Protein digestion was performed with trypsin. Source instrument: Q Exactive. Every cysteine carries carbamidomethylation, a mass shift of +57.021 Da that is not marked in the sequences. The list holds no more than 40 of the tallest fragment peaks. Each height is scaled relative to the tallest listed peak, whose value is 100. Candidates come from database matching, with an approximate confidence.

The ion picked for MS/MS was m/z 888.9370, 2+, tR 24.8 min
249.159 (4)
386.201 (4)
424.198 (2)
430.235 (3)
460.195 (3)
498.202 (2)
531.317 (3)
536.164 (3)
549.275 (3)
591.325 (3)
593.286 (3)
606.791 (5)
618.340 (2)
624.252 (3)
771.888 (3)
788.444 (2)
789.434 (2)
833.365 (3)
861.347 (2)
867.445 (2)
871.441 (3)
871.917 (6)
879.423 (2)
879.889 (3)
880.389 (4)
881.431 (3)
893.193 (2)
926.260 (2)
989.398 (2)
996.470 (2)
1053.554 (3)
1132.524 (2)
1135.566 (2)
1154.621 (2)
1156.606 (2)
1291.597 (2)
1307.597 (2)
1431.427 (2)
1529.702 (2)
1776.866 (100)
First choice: YACEVTHQGLSSPVTK
Confidence: 0.90
Modifications: only the fixed ones | Error: +4.6 ppm | Intensity explained: 10% | Precursor neutral mass: 1775.859 Da | Residues the ladder does not order: Y1-A2, C3-V5, G9-L10, S12-V14, T15-K16
Peak labels:
249.159 (4) = n/a
386.201 (4) = n/a
424.198 (2) = n/a
430.235 (3) = n/a
460.195 (3) = n/a
498.202 (2) = n/a
531.317 (3) = y5
536.164 (3) = n/a
549.275 (3) = n/a
591.325 (3) = n/a
593.286 (3) = n/a
606.791 (5) = n/a
618.340 (2) = y6
624.252 (3) = n/a
771.888 (3) = y14^2
788.444 (2) = y8
789.434 (2) = n/a
833.365 (3) = n/a
861.347 (2) = b7
867.445 (2) = n/a
871.441 (3) = n/a
871.917 (6) = n/a
879.423 (2) = n/a
879.889 (3) = n/a
880.389 (4) = n/a
881.431 (3) = n/a
893.193 (2) = n/a
926.260 (2) = n/a
989.398 (2) = b8
996.470 (2) = n/a
1053.554 (3) = y10
1132.524 (2) = n/a
1135.566 (2) = n/a
1154.621 (2) = y11
1156.606 (2) = n/a
1291.597 (2) = n/a
1307.597 (2) = n/a
1431.427 (2) = n/a
1529.702 (2) = b14
1776.866 (100) = n/a